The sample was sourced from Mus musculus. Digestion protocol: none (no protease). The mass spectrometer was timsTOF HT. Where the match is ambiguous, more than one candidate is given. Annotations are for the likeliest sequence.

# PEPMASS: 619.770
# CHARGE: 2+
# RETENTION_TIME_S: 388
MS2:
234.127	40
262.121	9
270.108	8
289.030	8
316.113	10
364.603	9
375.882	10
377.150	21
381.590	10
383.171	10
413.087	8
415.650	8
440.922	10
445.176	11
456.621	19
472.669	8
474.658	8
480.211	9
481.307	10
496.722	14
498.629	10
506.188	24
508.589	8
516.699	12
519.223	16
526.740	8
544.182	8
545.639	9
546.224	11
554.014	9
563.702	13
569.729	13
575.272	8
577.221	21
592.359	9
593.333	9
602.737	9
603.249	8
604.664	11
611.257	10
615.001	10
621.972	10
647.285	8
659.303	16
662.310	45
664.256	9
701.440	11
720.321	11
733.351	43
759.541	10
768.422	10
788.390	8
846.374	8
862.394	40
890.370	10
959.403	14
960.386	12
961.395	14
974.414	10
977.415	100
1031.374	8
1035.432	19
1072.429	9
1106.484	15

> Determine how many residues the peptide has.
Residues: 11.

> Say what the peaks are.
575.272  y5
662.310  y6
733.351  y7
862.394  y8
977.415  y9
262.121  b2
377.150  b3
506.188  b4
577.221  b5
664.256  b6
1035.432  b9
1106.484  b10
316.113  y3-NH3
959.403  y9-H2O
960.386  y9-NH3
480.211  y9-H2O²⁺
234.127  a2
611.257  precursor-NH3²⁺
961.395  y9-NH3 iso1

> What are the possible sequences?
NFDEASKNEAN (99%)

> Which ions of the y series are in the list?
y5, y6, y7, y8 and y9.

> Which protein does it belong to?
Transcription factor BTF3 (Btf3, Q64152), residues 194 to 204; number of other genes with the same peptide: 1.